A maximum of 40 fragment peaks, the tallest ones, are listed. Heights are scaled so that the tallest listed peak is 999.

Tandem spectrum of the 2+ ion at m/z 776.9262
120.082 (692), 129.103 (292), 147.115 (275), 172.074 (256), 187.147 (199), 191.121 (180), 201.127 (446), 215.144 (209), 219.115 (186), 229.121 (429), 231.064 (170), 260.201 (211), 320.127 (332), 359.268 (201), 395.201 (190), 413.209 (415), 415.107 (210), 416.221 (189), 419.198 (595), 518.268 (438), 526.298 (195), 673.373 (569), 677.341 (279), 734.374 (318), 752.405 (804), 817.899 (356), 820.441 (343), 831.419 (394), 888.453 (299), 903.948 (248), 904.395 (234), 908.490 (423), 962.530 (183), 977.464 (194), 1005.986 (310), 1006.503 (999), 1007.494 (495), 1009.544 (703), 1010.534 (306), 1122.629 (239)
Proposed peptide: DITTLTGVPEEHIK, probability 0.99
Modifications: none; Molecular formula: C68H113N17O24; Calculated monoisotopic mass: 1551.8144 Da; Error: +15.1 ppm; Cleavages seen: 8 of 13; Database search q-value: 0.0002; Source protein: NADH dehydrogenase [ubiquinone] iron-sulfur protein 4, mitochondrial (NDUFS4, O43181); Location: 60-73; Neutral mass: 1551.838 Da; Termini: one end was not made by the enzyme; Order not fixed by the main ion series: D1-I2, G7-V8, P9-E10, E11-H12
Explained peaks: 147.115 y1 +K, 260.201 y2 +I, 526.298 y4 +EH, 752.405 y6 +PE, 908.490 y8 +GV, 1009.544 y9 +T, 1122.629 y10 +L, 229.121 b2 +DI, 129.103 y1-H2O, 413.209 b4-H2O, 201.127 a2

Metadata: The origin of the sample is Homo sapiens. Sample details: strain: HK-2; material: cells; treatment: sodium oxalate. The digesting enzyme was trypsin. Which instrument and fragmentation? Q Exactive and HCD.